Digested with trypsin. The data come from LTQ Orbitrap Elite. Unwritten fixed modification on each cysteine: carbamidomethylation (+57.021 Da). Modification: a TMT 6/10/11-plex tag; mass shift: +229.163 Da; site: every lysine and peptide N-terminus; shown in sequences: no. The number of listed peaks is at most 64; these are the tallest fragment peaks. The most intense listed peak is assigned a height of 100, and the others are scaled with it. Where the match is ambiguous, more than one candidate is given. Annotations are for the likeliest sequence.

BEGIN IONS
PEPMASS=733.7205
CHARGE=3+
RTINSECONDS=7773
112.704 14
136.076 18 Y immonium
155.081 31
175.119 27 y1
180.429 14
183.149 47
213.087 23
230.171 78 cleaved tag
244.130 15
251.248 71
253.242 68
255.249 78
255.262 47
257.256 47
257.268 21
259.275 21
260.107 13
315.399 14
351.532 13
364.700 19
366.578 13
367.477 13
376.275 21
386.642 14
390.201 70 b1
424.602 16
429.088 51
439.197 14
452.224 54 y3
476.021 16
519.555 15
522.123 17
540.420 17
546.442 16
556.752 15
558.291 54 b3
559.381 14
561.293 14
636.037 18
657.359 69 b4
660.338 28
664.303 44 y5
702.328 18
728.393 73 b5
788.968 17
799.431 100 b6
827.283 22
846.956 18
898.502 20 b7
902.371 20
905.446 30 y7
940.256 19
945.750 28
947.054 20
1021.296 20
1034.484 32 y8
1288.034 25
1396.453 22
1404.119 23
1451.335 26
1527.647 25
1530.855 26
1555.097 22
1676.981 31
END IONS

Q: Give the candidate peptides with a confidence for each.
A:
1. CPAVAAVGPIEQLPDYNR	firm, 99%

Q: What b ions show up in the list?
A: b1, b3, b4, b5, b6 and b7.

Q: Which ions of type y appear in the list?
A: y1, y3, y5, y7 and y8.